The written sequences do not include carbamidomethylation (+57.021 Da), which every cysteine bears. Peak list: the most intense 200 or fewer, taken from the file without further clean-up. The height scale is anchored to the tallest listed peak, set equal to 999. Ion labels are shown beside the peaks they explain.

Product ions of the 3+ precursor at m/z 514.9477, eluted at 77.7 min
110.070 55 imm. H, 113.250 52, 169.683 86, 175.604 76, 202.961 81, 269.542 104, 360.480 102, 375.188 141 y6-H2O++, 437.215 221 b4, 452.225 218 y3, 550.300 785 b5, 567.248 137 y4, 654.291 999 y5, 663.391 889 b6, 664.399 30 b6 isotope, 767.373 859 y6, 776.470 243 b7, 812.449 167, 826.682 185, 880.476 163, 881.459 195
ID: HLDAIIILSDYNR (99%)
PTMs: none | Monoisotopic mass: 1541.8202 Da | Explained intensity: 79% | Bond coverage: 7 of 12 | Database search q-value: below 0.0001 | Order not shown by the fragments: H1-A4, Y11-R13

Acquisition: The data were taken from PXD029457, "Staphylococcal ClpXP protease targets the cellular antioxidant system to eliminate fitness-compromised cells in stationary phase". The sample was obtained from Staphylococcus aureus. The study asks how Staphylococcus aureus maintains population fitness in stationary phase after growth with excess glucose, proposing that acetate-induced protein damage triggers ClpXP-dependent cell death by degrading antioxidant capacity. Proteomes of a clpP mutant and wild type were compared in stationary phase, with three biological replicates per group. Proteins were digested with trypsin. These spectra were measured on Orbitrap Fusion Lumos.